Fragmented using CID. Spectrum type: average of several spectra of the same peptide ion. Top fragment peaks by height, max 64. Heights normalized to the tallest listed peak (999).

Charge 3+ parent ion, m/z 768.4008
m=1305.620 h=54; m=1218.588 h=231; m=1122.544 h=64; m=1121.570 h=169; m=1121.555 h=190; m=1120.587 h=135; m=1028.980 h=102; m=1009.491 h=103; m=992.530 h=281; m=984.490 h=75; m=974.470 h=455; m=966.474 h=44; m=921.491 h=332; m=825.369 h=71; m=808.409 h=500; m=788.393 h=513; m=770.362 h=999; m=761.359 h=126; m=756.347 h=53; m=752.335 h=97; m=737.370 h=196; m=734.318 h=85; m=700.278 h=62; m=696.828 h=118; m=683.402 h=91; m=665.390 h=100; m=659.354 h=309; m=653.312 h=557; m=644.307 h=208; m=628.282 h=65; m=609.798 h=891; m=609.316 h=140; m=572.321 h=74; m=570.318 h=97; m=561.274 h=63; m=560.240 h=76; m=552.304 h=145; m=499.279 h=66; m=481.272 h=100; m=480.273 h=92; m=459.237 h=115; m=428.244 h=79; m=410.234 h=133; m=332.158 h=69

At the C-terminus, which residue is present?
K = lysine.

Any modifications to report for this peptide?
No, there is none to report.

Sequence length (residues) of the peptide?
The peptide is 23 residues long.

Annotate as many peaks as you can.
  480.273 y4
  609.316 y5
  737.370 y6
  808.409 y7
  921.491 y8
  992.530 y9
  1120.587 y10
  428.244 b5
  499.279 b6
  570.318 b7
  683.402 b8
  984.490 b11
  410.234 b5-H2O
  481.272 b6-H2O
  552.304 b7-H2O
  665.390 b8-H2O
  966.474 b11-H2O

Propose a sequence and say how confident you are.
GVATVAALDADAQQALAQEYGIK
ID confidence: 99%

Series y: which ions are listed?
y4, y5, y6, y7, y8, y9 and y10.

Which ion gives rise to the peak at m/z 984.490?
Peak m/z 984.490 -> b11: the first 11 residues (GVATVAALDAD), charge 1+.

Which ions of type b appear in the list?
b5, b6, b7, b8 and b11.